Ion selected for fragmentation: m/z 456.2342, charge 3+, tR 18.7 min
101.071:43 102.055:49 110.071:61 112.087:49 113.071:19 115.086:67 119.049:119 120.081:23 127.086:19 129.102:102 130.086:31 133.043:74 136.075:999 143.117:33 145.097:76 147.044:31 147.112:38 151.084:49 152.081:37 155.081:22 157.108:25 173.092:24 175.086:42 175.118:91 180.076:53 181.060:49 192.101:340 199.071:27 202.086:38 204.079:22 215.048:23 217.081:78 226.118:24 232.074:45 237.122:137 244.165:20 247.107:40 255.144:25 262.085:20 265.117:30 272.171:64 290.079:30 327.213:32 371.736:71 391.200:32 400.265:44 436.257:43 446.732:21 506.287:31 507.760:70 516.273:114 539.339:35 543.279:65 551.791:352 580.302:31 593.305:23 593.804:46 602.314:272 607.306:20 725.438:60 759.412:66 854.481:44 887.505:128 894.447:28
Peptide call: YTAC(cam)ESVRKPR [99%]
PTMs: carbamidomethylation on C4
Monoisotopic mass: 1365.6823 Da
Mass error: -1.1 ppm
Cleavages seen: 8 of 10
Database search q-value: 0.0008
Protein match: Prothrombin (F2, F7BFJ1)
Position in protein: 88-98
Protein's organism: Equus caballus
Residues whose order the peaks leave open: S6-R8
Interpreted peaks:
y1	175.118
y2	272.171
y3	400.265
y6++	371.736
y7++	436.257
y8++	516.273
y9++	551.791
y10++	602.314
b2	265.117
y1-H2O	157.108
y2-NH3	255.144
y4-NH3	539.339
y6-NH3	725.438
y7-NH3	854.481
y8-NH3++	507.760
y9-NH3++	543.279
y10-H2O++	593.305
y10-NH3++	593.804
b2-H2O	247.107
a2	237.122
int(TA-CO)	145.097
int(TA-H2O)	155.081
int(TA)	173.092
int(ES-H2O)	199.071
int(AC(cam)-CO)	204.079
int(ES)	217.081
int(AC(cam))	232.074
int(C(cam)E-CO)	262.085
int(C(cam)E)	290.079
immonium E	102.055
immonium R-NH3	112.087
immonium C(cam)	133.043
immonium Y	136.075

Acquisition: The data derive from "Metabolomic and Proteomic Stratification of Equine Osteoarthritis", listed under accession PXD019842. organism=Equus caballus. Recorded for this sample: material: synovial fluid; extract: ProteoMiner depleted. Peptides were generated by digestion with trypsin. Which instrument? Q Exactive.